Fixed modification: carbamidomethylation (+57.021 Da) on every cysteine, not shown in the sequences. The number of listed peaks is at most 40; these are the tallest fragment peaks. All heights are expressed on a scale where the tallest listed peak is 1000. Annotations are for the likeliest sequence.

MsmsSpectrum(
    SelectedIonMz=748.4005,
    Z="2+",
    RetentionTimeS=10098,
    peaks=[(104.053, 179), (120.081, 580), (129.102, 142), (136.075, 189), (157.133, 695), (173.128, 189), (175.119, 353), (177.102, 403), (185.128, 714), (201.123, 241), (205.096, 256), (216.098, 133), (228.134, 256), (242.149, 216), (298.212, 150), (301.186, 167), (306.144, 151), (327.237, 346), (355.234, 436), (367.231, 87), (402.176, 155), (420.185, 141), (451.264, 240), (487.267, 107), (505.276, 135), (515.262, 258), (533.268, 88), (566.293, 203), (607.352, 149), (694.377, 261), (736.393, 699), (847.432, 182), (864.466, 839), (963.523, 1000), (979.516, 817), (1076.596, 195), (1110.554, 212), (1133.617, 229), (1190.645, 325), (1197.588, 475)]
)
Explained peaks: immonium F 120.081; immonium Y 136.075; y1 175.119; a2 177.102; b2 205.096; TGG internal 216.098; VQ internal 228.134; b3 306.144; b5-H2O 402.176; b5 420.185; y3 451.264; a6 505.276; b6-H2O 515.262; b6 533.268; y4 566.293; y6 736.393; y7-NH3 847.432; y7 864.466; y8 963.523; y9 1076.596; y10 1133.617; y11 1190.645
Likeliest peptide: GFTGGIVQGLDLYR - high, 99%
Mods: none | Elemental formula: C68H106N18O20 | Monoisotopic mass: 1494.7831 Da | Precursor mass error: +2.3 ppm | Intensity explained: 56% | Bond coverage: 10 of 13 | Source protein: SWI/SNF-related matrix-associated actin-dependent regulator of chromatin subfamily A member 4 (SMARCA4, P51532) | Order taken from the database: G1-F2, G9-L10, L12-Y13

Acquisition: This one is from Homo sapiens. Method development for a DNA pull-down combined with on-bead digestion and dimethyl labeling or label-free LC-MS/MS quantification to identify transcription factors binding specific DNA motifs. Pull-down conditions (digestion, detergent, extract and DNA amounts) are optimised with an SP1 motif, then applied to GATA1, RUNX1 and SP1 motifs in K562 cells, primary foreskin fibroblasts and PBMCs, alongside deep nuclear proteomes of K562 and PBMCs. Experimental condition: strain: K562; treatment: none (nuclear proteome); extract: nuclear extract, FASP digest; method: label-free, SAX fractionation; fraction: SAX pH 6. The spectra were recorded with HCD fragmentation.